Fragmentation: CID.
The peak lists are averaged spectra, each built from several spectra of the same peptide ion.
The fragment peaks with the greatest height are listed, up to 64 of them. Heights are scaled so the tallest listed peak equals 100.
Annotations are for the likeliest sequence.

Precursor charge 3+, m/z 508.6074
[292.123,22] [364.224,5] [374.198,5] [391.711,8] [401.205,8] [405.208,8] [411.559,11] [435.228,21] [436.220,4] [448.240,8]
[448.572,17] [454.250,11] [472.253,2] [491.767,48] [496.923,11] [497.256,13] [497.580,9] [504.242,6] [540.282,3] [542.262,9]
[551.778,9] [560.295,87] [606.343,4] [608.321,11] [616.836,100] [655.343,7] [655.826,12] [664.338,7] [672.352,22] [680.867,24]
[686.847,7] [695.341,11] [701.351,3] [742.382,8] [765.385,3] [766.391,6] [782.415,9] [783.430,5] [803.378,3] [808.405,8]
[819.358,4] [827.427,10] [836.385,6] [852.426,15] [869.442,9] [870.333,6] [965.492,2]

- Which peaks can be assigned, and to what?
    292.123 b2
  364.224 internal LHI
  391.711 y6^2
  401.205 y3
  405.208 b3
  411.559 y10^3
  435.228 y7^2
  454.250 y11^3
  491.767 y8^2
  540.282 y4-NH3
  542.262 b4
  551.778 y9-NH3^2
  560.295 y9^2
  608.321 y10-NH3^2
  616.836 y10^2
  655.343 b5
  672.352 y11-NH3^2
  680.867 y11^2
  742.382 b6
  765.385 y6-NH3
  782.415 y6
  783.430 y6 iso1
  852.426 y7-NH3
  869.442 y7
  965.492 y8-NH3

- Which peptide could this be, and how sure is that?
  YQLHISPQRPER - 0.99